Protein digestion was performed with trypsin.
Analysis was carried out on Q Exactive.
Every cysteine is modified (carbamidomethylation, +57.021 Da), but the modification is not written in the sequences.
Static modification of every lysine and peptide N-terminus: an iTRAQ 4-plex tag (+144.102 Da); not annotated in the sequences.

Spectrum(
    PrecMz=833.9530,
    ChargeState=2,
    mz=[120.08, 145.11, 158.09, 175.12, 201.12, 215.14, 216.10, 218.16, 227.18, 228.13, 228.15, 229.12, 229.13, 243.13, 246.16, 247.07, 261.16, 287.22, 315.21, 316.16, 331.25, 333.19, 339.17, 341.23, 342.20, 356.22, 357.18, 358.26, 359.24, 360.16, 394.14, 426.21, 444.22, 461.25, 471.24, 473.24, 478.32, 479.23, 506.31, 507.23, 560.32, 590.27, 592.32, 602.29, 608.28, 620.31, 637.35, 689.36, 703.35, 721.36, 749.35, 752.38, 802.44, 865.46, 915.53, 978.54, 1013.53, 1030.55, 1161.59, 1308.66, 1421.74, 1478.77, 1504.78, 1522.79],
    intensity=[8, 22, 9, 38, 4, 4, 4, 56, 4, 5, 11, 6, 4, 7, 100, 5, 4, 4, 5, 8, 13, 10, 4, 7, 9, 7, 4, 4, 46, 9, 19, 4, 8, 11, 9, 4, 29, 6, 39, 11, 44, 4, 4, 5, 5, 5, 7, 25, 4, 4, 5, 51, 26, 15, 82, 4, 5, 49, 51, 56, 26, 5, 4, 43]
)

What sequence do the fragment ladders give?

Precursor m/z 833.9530 at 2+ works out to 1665.891 Da neutral mass.

y-ion series, C-terminus onward, starting at 19.018 (water plus a proton):
y1 175.12: +156.10 = R
y3 333.19: +158.07 = possibly A + S, or G + T (order not shown)
y4 461.25: +128.06 = Q
y5 560.32: +99.07 = V
y6 689.36: +129.04 = E
y7 802.44: +113.08 = L/I
y8 915.53: +113.09 = L/I
y9 1030.55: +115.02 = D
y10 1161.59: +131.04 = M
y11 1308.66: +147.07 = F
The last y ion falls 358.24 short of MH+, which corresponds to possibly L/I + T, after taking off the terminal +144.10 (order not shown)

Reading from the N-terminal end, the b series starts at a proton (1.007):
b1 246.16: +245.15 = T with the terminal +144.10
b2 359.24: +113.08 = L/I
b3 506.31: +147.07 = F
b4 637.35: +131.04 = M
b5 752.38: +115.03 = D
b6 865.46: +113.08 = L/I
b7 978.54: +113.08 = L/I
b(n) 1421.74: +443.20 = an open gap
Spacing between the final b ion and MH+ minus water: 227.15 = possibly A + R (order not shown)

Between the cleavages of b 1421.74 and y 333.19, by the precursor mass: 87.02 = S
Between the cleavages of b 1421.74 and y 175.12, by the precursor mass: 71.05 = A

The match is TIFMDLIEVQSAR (calculated mass 1665.888 Da). The ladders do not distinguish L from I.

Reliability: near certain, 99%
Explained peaks:
- 120.08: imm(F)
- 145.11: intact tag
- 158.09: y(1)-NH3
- 175.12: y(1)
- 201.12: int. DL-CO
- 215.14: int. IE-CO
- 216.10: int. QS
- 218.16: a(1)
- 227.18: int. LI
- 228.13: int. VQ
- 228.15: y(2)-H2O
- 229.12: int. DL
- 229.13: y(2)-NH3
- 243.13: int. IE
- 246.16: b(1)
- 247.07: int. MD
- 261.16: int. IF
- 316.16: y(3)-NH3
- 331.25: a(2)
- 333.19: y(3)
- 339.17: int. EVQ-H2O
- 341.23: b(2)-H2O
- 342.20: int. DLI
- 356.22: int. LIE
- 357.18: int. EVQ
- 359.24: b(2)
- 360.16: int. MDL
- 394.14: int. FMD
- 444.22: y(4)-NH3
- 461.25: y(4)
- 471.24: int. DLIE
- 473.24: int. MDLI
- 478.32: a(3)
- 506.31: b(3)
- 507.23: int. IFMD
- 560.32: y(5)
- 637.35: b(4)
- 689.36: y(6)
- 752.38: b(5)
- 802.44: y(7)
- 865.46: b(6)
- 915.53: y(8)
- 978.54: b(7)
- 1013.53: y(9)-NH3
- 1030.55: y(9)
- 1161.59: y(10)
- 1308.66: y(11)
- 1421.74: b(11)